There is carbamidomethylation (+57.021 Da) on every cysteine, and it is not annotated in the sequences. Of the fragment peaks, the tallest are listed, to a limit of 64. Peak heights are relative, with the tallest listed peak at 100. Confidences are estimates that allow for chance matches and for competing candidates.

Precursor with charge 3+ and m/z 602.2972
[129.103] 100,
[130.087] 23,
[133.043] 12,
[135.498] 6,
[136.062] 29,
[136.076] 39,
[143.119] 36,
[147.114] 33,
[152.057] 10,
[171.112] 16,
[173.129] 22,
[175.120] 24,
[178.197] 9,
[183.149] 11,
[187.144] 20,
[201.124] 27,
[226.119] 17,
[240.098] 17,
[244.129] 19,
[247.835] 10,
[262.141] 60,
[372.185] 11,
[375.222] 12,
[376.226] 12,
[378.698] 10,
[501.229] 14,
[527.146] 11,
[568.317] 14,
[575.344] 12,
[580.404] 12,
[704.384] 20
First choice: DKQEACQQIESLLDK (99%)
Share of listed intensity explained: 50%
Bond coverage: 8 of 14
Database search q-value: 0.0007
Stretches of unproven order: D1-K2, A5-I9, S11-L12
Peak labels: y1-H2O 129.103 | y1-NH3 130.087 | imm. C(cam) 133.043 | y1 147.114 | b2-H2O 226.119 | b2 244.129 | y2 262.141 | b3 372.185 | y3 375.222 | b4 501.229 | y5 575.344 | y6 704.384

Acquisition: Recorded for this sample: organism: Bacillus sp. Peptides were generated by digestion with trypsin.